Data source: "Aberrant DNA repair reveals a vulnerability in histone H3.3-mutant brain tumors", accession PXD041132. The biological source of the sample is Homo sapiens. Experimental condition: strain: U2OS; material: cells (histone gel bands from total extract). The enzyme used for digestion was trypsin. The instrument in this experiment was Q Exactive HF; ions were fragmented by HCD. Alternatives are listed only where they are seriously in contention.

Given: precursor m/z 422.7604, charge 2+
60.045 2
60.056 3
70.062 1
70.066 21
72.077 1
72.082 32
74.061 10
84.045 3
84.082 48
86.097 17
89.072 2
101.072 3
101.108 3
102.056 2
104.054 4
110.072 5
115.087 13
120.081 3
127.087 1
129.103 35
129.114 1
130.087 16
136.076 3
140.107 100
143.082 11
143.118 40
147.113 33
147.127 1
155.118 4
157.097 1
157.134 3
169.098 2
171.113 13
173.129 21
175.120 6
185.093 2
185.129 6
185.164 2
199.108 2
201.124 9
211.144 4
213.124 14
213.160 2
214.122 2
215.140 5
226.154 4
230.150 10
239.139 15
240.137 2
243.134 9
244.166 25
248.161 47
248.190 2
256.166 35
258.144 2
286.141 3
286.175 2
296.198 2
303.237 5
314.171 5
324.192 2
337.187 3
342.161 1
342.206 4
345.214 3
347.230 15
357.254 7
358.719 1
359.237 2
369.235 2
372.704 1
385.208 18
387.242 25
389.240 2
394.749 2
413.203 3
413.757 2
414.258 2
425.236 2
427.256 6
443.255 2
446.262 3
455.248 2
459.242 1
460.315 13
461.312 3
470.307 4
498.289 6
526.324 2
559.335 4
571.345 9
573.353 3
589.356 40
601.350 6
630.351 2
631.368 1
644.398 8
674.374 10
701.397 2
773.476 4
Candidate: AK(prop)ELVTK [probable, 90%]
Monoisotopic mass: 843.5066 Da | Precursor error: -0.4 ppm | Protein match: Melanoma-associated antigen 4 (MAGEA4, P43358) | Position in protein: 127-133 | Order not fixed by the main ion series: none
Labelled peaks:
ion	m/z
immonium V	72.082
immonium T	74.061
immonium E-H2O	84.045
immonium K-NH3	84.082
immonium L/I	86.097
immonium K	101.108
immonium E	102.056
y1-H2O	129.103
y1-NH3	130.087
y1	147.113
y2-H2O	230.150
b2-NH3	239.139
y2	248.161
b2	256.166
y5-H2O++	286.175
internal-ELV-H2O	324.192
internal-ELV	342.206
y3	347.230
b3	385.208
y6++	387.242
precursor-H2O++	413.757
precursor-H2O++ isotope	414.258
internal-K(prop)EL	427.256
y4	460.315
b4	498.289
internal-K(prop)ELV	526.324
y5-H2O	571.345
y5	589.356
y6	773.476